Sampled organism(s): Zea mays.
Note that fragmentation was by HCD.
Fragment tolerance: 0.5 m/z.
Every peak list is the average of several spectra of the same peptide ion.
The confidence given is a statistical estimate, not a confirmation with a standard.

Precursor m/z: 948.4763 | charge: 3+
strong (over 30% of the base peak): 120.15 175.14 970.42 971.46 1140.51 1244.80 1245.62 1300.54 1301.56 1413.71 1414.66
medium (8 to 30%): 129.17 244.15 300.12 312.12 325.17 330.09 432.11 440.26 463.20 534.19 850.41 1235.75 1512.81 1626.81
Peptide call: VGVVLSGGQ[Deamidated]APGGHNVIC[Carbamidomethyl]GIFDYLQER
How sure: low
Also possible: VGVVLSGGQAPGGHN[Deamidated]VIC[Carbamidomethyl]GIFDYLQER, very low
Explained peaks under the best match: imm F = 120.15, a2 = 129.17, y1 = 175.14, y3 = 432.11, a5 = 440.26, y7 = 970.42, y7 iso1 = 971.46, y9 = 1140.51, y23++ = 1244.80, y10 = 1300.54, y10 iso1 = 1301.56, y11 = 1413.71, y11 iso1 = 1414.66, y12 = 1512.81, y13 = 1626.81